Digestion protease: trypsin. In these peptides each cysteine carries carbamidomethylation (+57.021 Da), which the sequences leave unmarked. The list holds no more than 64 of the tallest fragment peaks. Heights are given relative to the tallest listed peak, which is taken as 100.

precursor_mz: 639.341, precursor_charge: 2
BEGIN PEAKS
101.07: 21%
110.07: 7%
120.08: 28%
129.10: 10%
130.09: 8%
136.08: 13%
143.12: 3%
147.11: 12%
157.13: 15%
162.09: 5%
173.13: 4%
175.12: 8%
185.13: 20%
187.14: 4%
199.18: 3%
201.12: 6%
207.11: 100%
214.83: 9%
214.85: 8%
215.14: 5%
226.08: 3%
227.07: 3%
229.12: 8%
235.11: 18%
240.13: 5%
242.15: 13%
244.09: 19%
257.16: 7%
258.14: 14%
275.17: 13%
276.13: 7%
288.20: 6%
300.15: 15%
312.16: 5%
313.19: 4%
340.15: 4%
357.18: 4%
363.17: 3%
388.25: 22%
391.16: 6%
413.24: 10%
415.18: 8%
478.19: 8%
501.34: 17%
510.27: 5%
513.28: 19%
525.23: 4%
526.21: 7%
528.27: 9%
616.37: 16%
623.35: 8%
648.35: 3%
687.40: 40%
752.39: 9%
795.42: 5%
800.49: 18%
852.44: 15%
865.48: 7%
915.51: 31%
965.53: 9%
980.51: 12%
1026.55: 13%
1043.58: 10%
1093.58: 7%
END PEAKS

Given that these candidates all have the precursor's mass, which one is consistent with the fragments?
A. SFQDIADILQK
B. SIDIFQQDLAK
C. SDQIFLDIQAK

A, i.e. SFQDIADILQK. Matched b and y ions stand at 12 for A, 2 for B and 2 for C.

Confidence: 0.99
Fragment annotation: imm. Q (101.07), imm. F (120.08), y1-H2O (129.10), y1-NH3 (130.09), y1 (147.11), internal DI-CO (201.12), a2 (207.11), internal DI (229.12), b2 (235.11), internal LQ (242.15), internal QD (244.09), y2-H2O (257.16), y2-NH3 (258.14), y2 (275.17), internal FQ (276.13), internal DIA (300.15), internal QDI (357.18), b3 (363.17), y3 (388.25), internal FQD (391.16), internal DIAD (415.18), b4 (478.19), y4 (501.34), y9-H2O++ (513.28), y5 (616.37), y6 (687.40), y7 (800.49), y8 (915.51), y9-NH3 (1026.55), y9 (1043.58)
Likely co-fragmented peptide: LALDIEIATYR (2+), giving y1 (175.12), b2 (185.13), b4 (413.24), y4 (510.27), y5 (623.35), y6 (752.39), y7 (865.48), y8 (980.51), y9 (1093.58)